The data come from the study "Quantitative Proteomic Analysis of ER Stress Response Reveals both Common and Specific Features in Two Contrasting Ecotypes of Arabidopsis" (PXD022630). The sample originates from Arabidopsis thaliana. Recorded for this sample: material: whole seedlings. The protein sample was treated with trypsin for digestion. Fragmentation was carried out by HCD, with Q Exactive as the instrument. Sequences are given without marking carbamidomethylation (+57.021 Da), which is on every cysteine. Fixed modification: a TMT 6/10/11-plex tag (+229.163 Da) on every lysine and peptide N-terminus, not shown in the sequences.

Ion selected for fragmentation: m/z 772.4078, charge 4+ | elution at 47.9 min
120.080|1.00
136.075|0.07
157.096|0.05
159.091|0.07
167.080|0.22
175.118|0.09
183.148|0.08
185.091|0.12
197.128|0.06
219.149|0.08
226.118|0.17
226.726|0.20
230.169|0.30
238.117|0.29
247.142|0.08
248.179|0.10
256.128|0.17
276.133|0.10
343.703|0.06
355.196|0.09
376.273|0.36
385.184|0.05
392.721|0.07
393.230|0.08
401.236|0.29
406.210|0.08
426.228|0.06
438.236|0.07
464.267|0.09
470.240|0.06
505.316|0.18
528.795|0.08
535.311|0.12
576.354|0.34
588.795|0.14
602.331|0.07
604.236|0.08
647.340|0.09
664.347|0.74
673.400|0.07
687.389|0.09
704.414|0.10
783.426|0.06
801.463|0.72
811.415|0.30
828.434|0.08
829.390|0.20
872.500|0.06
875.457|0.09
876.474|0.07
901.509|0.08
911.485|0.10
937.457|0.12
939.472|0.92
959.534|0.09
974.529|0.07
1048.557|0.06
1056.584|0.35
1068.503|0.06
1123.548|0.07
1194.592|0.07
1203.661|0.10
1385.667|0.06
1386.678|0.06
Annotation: y(1)+ (376.273), y(2)+ (505.316), y(3)+ (576.354), y(4)+ (704.414), y(5)+ (801.463), y(5)++ (401.236), y(6)+ (872.500), y(7)+ (959.534), y(8)+ (1056.584), y(8)++ (528.795), y(9)+ (1203.661), y(9)++ (602.331), b(1)+ (393.230), b(2)+ (464.267), b(3)+ (535.311), b(4)+ (664.347), b(5)+ (811.415), b(6)+ (939.472), b(8)+ (1123.548), b(9)+ (1194.592), y(4)-NH3+ (687.389), y(4)-H2O++ (343.703), y(5)-NH3++ (392.721), a(5)+ (783.426), a(6)+ (911.485), internal-PS-CO (157.096), internal-PS-H2O (167.080), internal-PS (185.091), internal-VF-CO (219.149), internal-QP (226.118), internal-PSA-H2O (238.117), internal-VF (247.142), internal-PSA (256.128), internal-FQ (276.133), internal-PSAV (355.196), internal-PSAVA (426.228), F immonium (120.080), Y immonium (136.075), intact tag (230.169)
First choice: YAAEFQPSAVASSVFVFPSAPQAEK (0.99)
Mods: only the fixed ones
Calculated monoisotopic mass: 3085.6166 Da
Error: -4.7 ppm
Explained intensity: 79%
Cleavages seen: 17 of 24
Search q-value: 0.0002
Residues the ladder does not order: P7-S8, V10-V16